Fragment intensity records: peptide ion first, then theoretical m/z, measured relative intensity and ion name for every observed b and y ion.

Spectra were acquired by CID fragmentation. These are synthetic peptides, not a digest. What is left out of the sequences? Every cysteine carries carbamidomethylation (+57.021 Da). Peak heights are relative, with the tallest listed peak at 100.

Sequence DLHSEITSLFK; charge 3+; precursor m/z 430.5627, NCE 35
147.113 4 y1
227.108 2 b4²⁺
229.118 4 b2
247.652 14 y4²⁺
291.630 10 b5²⁺
294.181 16 y2
298.176 61 y5²⁺
348.172 31 b6²⁺
354.718 16 y6²⁺
366.177 6 b3
398.695 84 b7²⁺
407.265 25 y3
442.211 4 b8²⁺
494.297 94 y4
498.753 6 b9²⁺
531.285 14 y9²⁺
572.288 6 b10²⁺
582.252 43 b5
587.827 4 y10²⁺
595.345 100 y5
695.336 37 b6
708.429 6 y6
796.384 6 b7

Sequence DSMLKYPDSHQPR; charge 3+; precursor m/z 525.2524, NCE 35
175.119 5 y1
203.066 3 b2
269.148 9 y4²⁺
272.172 14 y2
288.147 1 b5²⁺
312.664 100 y5²⁺
334.107 7 b3
370.178 1 y6²⁺
400.230 26 y3
418.704 10 y7²⁺
447.191 5 b4
475.718 2 b8²⁺
500.236 22 y8²⁺
519.234 4 b9²⁺
537.289 5 y4
564.283 20 y9²⁺
575.286 3 b5
587.763 6 b10²⁺
620.825 42 y10²⁺
624.321 7 y5
651.793 9 b11²⁺
686.346 31 y11²⁺
729.862 2 y12²⁺
738.349 7 b6
739.348 6 y6
835.402 3 b7
836.401 13 y7
950.429 30 b8
999.464 4 y8
1037.461 2 b9

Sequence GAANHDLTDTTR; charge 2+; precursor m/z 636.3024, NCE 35
276.167 2 y2
314.146 2 b4
377.214 70 y3
451.205 30 b5
479.733 51 y8²⁺
492.241 17 y4
536.755 47 y9²⁺
549.247 9 b11²⁺
566.232 28 b6
572.273 34 y10²⁺
593.289 34 y5
607.792 9 y11²⁺
679.316 19 b7
706.373 57 y6
780.363 11 b8
821.400 100 y7
895.390 53 b9
958.459 45 y8
996.438 6 b10
1072.502 9 y9
1097.486 4 b11
1143.539 4 y10

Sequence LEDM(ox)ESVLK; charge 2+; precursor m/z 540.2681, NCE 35
243.134 23 b2
260.197 6 y2
288.174 7 y5²⁺
358.161 4 b3
359.265 3 y3
419.205 5 y7²⁺
446.297 8 y4
483.726 4 y8²⁺
505.196 3 b4
575.340 5 y5
634.239 3 b5
722.375 8 y6
820.339 5 b7
837.402 100 y7
933.423 6 b8
966.445 12 y8

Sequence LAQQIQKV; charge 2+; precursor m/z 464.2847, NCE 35
185.128 21 b2
246.181 61 y2
313.187 15 b3
372.224 48 y6²⁺
374.240 26 y3
405.745 92 b7²⁺
407.743 8 y7²⁺
441.246 100 b4
487.324 21 y4
554.330 41 b5
615.382 26 y5
682.388 89 b6
743.441 45 y6
810.483 26 b7
814.478 10 y7

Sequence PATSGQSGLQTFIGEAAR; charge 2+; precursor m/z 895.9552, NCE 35
270.145 4 b3
317.193 21 y3
357.177 6 b4
414.198 3 b5
446.236 8 y4
496.762 3 y9²⁺
503.257 92 y5
542.257 21 b6
553.304 1 y10²⁺
581.814 3 y11²⁺
616.341 46 y6
625.330 4 y12²⁺
629.289 17 b7
686.310 5 b8
689.360 4 y13²⁺
717.870 4 y14²⁺
761.386 8 y15²⁺
763.410 56 y7
799.394 19 b9
811.910 26 y16²⁺
847.429 9 y17²⁺
864.457 100 y8
927.453 23 b10
992.516 85 y9
1028.501 10 b11
1105.600 27 y10
1162.621 85 y11
1175.569 12 b12
1249.654 92 y12
1288.653 40 b13
1345.675 4 b14
1377.712 17 y13
1434.734 24 y14
1474.717 9 b15
1521.766 18 y15
1545.754 4 b16
1616.792 6 b17
1622.813 6 y16

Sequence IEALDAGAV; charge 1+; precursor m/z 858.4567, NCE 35
427.255 1 b4
432.209 1 y5
542.282 5 b5
545.293 3 y6
613.319 12 b6
670.341 13 b7
741.378 100 b8

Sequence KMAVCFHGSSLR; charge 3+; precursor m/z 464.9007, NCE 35
175.119 2 y1
215.628 3 b4²⁺
260.143 1 b2
328.677 4 y6²⁺
375.235 1 y3
402.212 1 y7²⁺
437.707 6 b7²⁺
482.227 9 y8²⁺
519.289 17 y5
531.761 10 y9²⁺
567.280 52 y10²⁺
632.800 100 y11²⁺
656.347 5 y6
737.347 2 b6
803.416 3 y7
963.447 2 y8

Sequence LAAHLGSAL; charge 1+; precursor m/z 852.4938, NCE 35
290.171 1 y3
393.224 20 b4
460.277 6 y5
506.309 50 b5
563.330 20 b6
597.336 29 y6
650.362 43 b7
668.373 17 y7
721.399 100 b8
739.410 6 y8

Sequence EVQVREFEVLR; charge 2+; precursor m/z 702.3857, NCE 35
229.118 1 b2
288.203 4 y2
357.177 4 b3
387.271 31 y3
444.732 2 b7²⁺
474.767 2 y7²⁺
509.254 2 b8²⁺
516.314 7 y4
524.301 4 y8²⁺
558.788 2 b9²⁺
588.330 5 y9²⁺
612.346 7 b5
615.330 1 b10²⁺
637.864 100 y10²⁺
663.382 27 y5
741.389 10 b6
792.425 23 y6
888.457 14 b7
948.526 1 y7
1017.500 50 b8
1116.568 22 b9
1229.652 34 b10

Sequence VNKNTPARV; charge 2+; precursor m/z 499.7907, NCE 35
214.119 6 b2
274.187 2 y2
342.214 6 b3
345.224 2 y3
393.235 97 y7²⁺
441.251 16 b8²⁺
442.277 68 y4
450.257 43 y8²⁺
456.257 17 b4
543.325 40 y5
557.304 7 b5
657.368 100 y6
785.463 29 y7

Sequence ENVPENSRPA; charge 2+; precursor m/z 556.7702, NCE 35
187.108 23 y2
244.093 10 b2
337.167 3 y6²⁺
343.209 19 y3
385.693 66 y7²⁺
430.241 6 y4
435.227 15 y8²⁺
440.214 11 b4
463.720 19 b8²⁺
492.249 16 y9²⁺
512.246 61 b9²⁺
544.284 100 y5
673.326 12 y6
683.299 6 b6
770.379 90 y7
869.448 4 y8
926.433 14 b8
983.490 2 y9

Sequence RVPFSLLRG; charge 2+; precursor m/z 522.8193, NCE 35
229.658 16 y4²⁺
232.140 3 y2
256.177 19 b2
294.169 6 b5²⁺
345.224 9 y3
353.230 3 b3
395.235 25 y7²⁺
407.253 6 b7²⁺
444.769 34 y8²⁺
485.303 78 b8²⁺
500.298 81 b4
545.341 12 y5
587.330 16 b5
692.409 9 y6
700.414 59 b6
789.462 100 y7
813.498 28 b7
888.530 47 y8

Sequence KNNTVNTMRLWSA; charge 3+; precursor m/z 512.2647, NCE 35
177.087 10 y2
229.622 2 b4²⁺
279.156 9 b5²⁺
316.679 9 y5²⁺
336.177 2 b6²⁺
363.166 4 y3
382.200 1 y6²⁺
386.701 3 b7²⁺
432.723 1 y7²⁺
452.221 5 b8²⁺
458.236 11 b4
476.250 19 y4
489.745 13 y8²⁺
530.272 7 b9²⁺
557.304 15 b5
586.814 16 b10²⁺
632.352 5 y5
646.824 2 y11²⁺
671.347 22 b6
679.854 100 b11²⁺
703.846 2 y12²⁺
723.370 58 b12²⁺
763.392 4 y6
864.440 2 y7
978.483 7 y8